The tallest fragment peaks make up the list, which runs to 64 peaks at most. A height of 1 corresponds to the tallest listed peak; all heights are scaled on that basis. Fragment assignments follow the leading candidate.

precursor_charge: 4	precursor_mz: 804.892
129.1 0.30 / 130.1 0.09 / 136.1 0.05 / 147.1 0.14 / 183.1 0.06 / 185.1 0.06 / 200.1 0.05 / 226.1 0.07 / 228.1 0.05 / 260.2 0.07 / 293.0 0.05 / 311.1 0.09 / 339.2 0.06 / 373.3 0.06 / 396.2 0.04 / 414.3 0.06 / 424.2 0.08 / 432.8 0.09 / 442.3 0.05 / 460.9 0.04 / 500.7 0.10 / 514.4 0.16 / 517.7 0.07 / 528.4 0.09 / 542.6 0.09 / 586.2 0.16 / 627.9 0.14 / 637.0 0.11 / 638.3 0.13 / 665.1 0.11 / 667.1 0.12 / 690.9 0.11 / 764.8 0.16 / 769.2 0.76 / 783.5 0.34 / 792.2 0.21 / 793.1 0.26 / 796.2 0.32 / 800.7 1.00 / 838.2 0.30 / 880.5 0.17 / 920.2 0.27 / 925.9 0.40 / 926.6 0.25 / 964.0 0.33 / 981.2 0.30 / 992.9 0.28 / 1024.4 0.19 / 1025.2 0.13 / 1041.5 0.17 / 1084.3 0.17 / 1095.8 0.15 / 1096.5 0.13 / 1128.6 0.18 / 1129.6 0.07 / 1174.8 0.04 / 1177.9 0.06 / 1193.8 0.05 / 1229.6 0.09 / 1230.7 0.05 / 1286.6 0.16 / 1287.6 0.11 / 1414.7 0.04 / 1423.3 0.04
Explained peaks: 129.1 [y1-H2O]; 136.1 [imm Y]; 147.1 [y1]; 260.2 [y2]; 311.1 [b4-H2O]; 373.3 [y3]; 414.3 [a5]; 424.2 [b5-H2O]; 432.8 [b8(2+)]; 442.3 [b5]; 514.4 [b9(2+)]; 542.6 [b10(2+)]; 586.2 [b11(2+)]; 637.0 [b12(2+)]; 783.5 [b23(3+)]; 800.7 [precursor-H2O(4+)]; 838.2 [b16(2+)]; 880.5 [y24(3+)]; 925.9 [y25(3+)]; 964.0 [y26(3+) or y18-H2O(2+)]; 992.9 [y27(3+)]; 1024.4 [b29(3+) or y9-NH3]; 1041.5 [y9]; 1084.3 [b10]; 1095.8 [y21(2+)]; 1128.6 [y10]; 1129.6 [y10 13C]; 1174.8 [b23(2+)]; 1229.6 [y11]; 1230.7 [y11 13C]; 1286.6 [y12]; 1287.6 [y12 13C]; 1414.7 [y13]
Assignment: SGPSLHREYGSTSSIDKQGTSGDSFFDLLK
Estimated confidence: almost certain, 99%
Formula: C139H214N38O50 | Calculated mass: 3215.5371 Da | Matched intensity: 57% | Backbone bonds with an ion: 18 of 29 | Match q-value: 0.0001 | Species: Mus musculus | Measured neutral mass: 3215.539 Da | Order taken from the database: S1-P3, S4-L5, R7-E8, S13-D16, G22-D23, S24-D27

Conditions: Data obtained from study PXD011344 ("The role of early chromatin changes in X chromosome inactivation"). The biological material was derived from Mus musculus. Recorded for this sample: strain: TX1072 female embryonic stem cell line or derived clone; material: embryonic stem cell nuclear extract; extract: anti-FLAG immunoprecipitation, on-bead digest. The protease here was trypsin. Run on Orbitrap Fusion, fragmented with HCD. Fragments were measured at unit resolution, so match them within 0.5 m/z.